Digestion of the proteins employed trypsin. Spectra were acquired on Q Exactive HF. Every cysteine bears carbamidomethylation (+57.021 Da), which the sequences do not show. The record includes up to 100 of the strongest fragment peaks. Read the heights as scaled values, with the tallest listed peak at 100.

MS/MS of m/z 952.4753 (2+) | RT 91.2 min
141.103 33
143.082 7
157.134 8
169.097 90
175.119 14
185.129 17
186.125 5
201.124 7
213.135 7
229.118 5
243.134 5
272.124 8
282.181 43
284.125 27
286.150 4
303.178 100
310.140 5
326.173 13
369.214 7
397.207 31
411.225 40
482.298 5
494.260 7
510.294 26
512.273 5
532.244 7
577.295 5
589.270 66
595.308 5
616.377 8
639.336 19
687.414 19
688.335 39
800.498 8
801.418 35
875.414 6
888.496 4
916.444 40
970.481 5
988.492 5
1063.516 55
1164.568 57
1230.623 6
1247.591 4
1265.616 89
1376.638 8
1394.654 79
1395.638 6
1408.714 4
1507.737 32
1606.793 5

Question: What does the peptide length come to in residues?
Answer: 18 residues in total.

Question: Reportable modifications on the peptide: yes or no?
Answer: None to report.

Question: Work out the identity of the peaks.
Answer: y_1 +R = 175.119, y_2 +Q = 303.178, y_5 +GGD = 532.244, y_6 +G = 589.270, y_7 +V = 688.335, y_8 +I = 801.418, y_9 +D = 916.444, y_10 +F = 1063.516, y_11 +T = 1164.568, y_12 +T = 1265.616, y_13 +E = 1394.654, y_14 +L = 1507.737, b_2 +LD = 229.118, b_3 +P = 326.173, b_4 +A = 397.207, b_5 +L = 510.294, b_6 +E = 639.336, b_9 +TTF = 988.492, y_2-NH3 = 286.150, y_12-H2O = 1247.591, y_13-H2O = 1376.638, b_9-H2O = 970.481, a_2 = 201.124, a_4 = 369.214, a_5 = 482.298, internal PA-CO = 141.103, internal AL-CO = 157.134, internal PA = 169.097, internal AL = 185.129, internal LE = 243.134, internal PAL = 282.181, internal DPA = 284.125, internal PALE = 411.225, internal PALET = 512.273

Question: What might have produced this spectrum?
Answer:
1) LDPALETTFDIVGGGDQR: 99%

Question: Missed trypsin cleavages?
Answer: Count: 0.